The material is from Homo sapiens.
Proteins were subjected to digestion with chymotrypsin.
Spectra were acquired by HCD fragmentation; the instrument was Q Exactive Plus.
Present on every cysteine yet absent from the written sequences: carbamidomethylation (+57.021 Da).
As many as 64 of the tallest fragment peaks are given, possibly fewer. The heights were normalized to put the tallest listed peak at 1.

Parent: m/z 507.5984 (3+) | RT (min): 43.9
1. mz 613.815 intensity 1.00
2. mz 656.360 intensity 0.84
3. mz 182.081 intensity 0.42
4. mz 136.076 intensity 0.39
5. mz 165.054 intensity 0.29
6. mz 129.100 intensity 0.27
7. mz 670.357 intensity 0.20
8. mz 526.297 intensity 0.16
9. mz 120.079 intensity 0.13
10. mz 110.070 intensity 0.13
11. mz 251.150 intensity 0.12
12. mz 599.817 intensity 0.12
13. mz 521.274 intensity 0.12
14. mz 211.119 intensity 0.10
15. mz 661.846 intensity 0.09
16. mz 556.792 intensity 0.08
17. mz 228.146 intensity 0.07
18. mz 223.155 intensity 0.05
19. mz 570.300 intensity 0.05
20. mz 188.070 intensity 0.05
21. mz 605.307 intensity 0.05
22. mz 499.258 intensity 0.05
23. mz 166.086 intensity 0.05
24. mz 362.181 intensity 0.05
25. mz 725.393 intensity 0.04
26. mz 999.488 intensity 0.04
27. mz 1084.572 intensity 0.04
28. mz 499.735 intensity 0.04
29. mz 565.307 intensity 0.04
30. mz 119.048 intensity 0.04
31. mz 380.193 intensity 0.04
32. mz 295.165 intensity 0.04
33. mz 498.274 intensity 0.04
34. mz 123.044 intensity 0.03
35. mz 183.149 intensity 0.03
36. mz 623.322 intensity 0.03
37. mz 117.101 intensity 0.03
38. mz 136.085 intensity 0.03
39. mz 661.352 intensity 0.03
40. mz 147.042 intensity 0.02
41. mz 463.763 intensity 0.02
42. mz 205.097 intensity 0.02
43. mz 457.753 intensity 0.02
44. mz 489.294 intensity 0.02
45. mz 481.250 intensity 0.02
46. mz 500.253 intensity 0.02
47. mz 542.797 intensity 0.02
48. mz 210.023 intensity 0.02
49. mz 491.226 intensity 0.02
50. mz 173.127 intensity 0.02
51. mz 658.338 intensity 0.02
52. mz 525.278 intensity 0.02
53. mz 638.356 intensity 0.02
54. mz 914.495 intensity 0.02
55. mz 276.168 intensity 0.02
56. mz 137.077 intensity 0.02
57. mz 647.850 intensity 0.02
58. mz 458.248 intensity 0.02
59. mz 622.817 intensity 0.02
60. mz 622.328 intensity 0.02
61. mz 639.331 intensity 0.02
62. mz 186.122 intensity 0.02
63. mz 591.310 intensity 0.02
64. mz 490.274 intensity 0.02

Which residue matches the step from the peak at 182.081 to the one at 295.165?
Between the peaks lies a gap of 113.084, matching leucine or isoleucine (L/I), for which the residue mass is 113.084.

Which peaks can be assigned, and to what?
182.081 y1, 295.165 y2, 228.146 b2, 499.258 b5, 570.300 b6, 463.763 b9++, 521.274 b10++, 556.792 b11++, 613.815 b12++, 670.357 b13++, 211.119 b2-NH3, 481.250 b5-H2O, 605.307 b12-NH3++, 661.352 b13-H2O++, 661.846 b13-NH3++, 136.076 Imm-Y, 137.077 Imm-Y iso1

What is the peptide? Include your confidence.
ARPSSASIRDANLY
Confidence in the match: 99%
Other candidates: none found

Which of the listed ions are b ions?
b2, b5, b6, b9, b10, b11, b12 and b13.

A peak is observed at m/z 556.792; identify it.
The peak at m/z 556.792 comes from b11++, that is, the first 11 residues (ARPSSASIRDA), charge 2+.